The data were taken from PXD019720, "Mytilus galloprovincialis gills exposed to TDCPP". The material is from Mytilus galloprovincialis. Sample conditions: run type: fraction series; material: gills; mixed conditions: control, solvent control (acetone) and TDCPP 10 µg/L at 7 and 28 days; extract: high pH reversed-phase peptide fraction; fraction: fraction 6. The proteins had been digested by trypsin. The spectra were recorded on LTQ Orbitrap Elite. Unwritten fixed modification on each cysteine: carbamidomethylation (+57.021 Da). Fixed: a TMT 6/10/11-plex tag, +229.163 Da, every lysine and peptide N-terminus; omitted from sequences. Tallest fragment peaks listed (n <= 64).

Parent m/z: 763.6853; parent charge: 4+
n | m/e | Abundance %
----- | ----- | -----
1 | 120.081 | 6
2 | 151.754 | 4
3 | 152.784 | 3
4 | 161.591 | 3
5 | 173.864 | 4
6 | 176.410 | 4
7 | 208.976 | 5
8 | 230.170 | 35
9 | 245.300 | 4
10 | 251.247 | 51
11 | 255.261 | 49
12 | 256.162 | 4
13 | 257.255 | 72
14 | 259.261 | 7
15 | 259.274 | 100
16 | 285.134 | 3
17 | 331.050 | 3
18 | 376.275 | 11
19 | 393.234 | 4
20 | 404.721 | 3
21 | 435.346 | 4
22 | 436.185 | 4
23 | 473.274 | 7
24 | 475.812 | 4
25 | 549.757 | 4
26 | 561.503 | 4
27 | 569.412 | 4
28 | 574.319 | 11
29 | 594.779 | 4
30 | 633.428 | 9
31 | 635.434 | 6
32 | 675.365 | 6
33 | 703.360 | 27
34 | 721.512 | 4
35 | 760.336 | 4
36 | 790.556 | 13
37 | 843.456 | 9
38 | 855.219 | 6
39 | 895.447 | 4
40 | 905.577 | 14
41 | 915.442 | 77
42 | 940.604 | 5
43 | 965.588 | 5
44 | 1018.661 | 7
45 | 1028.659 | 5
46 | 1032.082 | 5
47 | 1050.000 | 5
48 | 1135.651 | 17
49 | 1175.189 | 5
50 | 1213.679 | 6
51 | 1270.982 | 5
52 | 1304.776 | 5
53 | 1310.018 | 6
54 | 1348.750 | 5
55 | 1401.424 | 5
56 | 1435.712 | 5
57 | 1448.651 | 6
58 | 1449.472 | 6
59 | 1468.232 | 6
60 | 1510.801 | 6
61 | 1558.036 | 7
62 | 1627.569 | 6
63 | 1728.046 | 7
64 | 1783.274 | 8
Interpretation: GWTEPDPSKDTFLTLDGKK [0.90]
Modified residues: only the fixed ones; Precursor error: +0.7 ppm; Explained intensity: 29%; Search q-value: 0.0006; Stretches of unproven order: G1-W2, P5-D6, P7-T14, G17-K18
Fragment annotation:
- 376.28: y1
- 790.56: y3
- 905.58: y4
- 1018.66: y5
- 1175.19: y15²⁺
- 473.27: b2
- 574.32: b3
- 703.36: b4
- 915.44: b6
- 675.37: a4
- 120.08: imm F
- 230.17: intact tag